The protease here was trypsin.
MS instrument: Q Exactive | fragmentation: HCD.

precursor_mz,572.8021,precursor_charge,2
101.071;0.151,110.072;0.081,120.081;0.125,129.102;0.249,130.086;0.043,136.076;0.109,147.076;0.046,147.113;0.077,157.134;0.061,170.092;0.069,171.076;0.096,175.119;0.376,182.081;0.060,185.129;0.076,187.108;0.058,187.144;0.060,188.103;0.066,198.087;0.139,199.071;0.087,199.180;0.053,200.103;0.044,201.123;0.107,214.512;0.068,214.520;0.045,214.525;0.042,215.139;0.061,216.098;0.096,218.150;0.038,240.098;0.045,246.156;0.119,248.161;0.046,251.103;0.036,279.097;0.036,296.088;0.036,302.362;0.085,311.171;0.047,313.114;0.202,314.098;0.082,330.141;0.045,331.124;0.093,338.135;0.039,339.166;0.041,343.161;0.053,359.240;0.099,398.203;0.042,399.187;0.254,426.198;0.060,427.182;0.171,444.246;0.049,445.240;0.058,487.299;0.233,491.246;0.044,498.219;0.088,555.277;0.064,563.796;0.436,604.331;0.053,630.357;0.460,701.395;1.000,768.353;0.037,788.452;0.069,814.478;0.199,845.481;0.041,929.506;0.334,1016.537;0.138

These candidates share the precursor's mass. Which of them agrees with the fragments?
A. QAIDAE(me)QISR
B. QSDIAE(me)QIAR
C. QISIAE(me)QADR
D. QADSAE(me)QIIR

B, sequence QSDIAE(me)QIAR.

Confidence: 90%
Ion assignments: y6 (701.395), y5 (630.357), precursor-18^2 (563.796), y1 (175.119), y8 (929.506), y4 (487.299), b3-18 (313.114), y7 (814.478), b4-17 (427.182), a1 (101.071), b2-18 (198.087), y9 (1016.537), y2 (246.156), y3 (359.240), b2 (216.098), b3 (331.124), b5-17 (498.219), b2-17 (199.071), b3-17 (314.098), internal-IA (185.129), a2 (188.103), internal-IA-28 (157.134), b4-18 (426.198), internal-AE(me)Q (343.161), b7-18 (768.353)